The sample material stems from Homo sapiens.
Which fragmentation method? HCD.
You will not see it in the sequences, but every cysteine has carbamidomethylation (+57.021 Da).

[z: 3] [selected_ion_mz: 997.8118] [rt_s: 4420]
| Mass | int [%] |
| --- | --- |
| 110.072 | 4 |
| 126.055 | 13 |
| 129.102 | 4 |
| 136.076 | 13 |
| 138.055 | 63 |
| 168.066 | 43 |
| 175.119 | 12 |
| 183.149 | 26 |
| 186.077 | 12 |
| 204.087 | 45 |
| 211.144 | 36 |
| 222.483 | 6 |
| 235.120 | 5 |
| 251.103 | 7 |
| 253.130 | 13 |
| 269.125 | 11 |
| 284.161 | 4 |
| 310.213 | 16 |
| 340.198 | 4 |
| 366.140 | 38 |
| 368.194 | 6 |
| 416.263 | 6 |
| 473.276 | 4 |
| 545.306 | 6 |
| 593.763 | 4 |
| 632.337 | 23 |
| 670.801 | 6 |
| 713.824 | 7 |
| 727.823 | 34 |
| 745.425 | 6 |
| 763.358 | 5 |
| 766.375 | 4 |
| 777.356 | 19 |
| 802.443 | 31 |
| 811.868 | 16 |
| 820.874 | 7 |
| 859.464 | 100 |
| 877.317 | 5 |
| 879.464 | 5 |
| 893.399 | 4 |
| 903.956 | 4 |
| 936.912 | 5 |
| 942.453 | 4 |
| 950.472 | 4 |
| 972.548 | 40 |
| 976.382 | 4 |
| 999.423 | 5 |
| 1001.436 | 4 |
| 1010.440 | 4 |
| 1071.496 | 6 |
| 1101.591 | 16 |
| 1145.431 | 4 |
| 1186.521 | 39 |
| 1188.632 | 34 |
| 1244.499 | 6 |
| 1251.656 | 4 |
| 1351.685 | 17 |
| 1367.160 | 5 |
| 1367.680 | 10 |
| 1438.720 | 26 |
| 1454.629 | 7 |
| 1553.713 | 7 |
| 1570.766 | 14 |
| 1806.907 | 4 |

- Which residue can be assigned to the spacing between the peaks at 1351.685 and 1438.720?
  They sit 87.035 apart, and that matches serine (S) (residue mass 87.032).

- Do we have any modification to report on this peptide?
  No, none.

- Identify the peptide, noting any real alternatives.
  PLVYNMSHEDPGNVSYSEIGGLSEQIR (0.99)

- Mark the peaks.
  y1 at 175.12 | y3 at 416.26 | y4 at 545.31 | y5 at 632.34 | y6 at 745.43 | y7 at 802.44 | y8 at 859.46 | y9 at 972.55 | y10 at 1101.59 | y11 at 1188.63 | y12 at 1351.69 | y13 at 1438.72 | b2 at 211.14 | b3 at 310.21 | b4 at 473.28 | b8 at 942.45 | b9 at 1071.50 | b10 at 1186.52 | b10++ at 593.76 | b12++ at 670.80 | b13 at 1454.63 | b13++ at 727.82 | b14 at 1553.71 | b14++ at 777.36 | b15++ at 820.87 | b18++ at 1010.44 | b15-H2O++ at 811.87 | b16-H2O++ at 893.40 | b17-H2O++ at 936.91 | b18-H2O++ at 1001.44 | a2 at 183.15 | internal SY at 251.10 | internal PGN at 269.13 | internal PGNV at 368.19 | Imm-H at 110.07 | Imm-Y at 136.08

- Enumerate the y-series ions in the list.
  y1, y3, y4, y5, y6, y7, y8, y9, y10, y11, y12 and y13.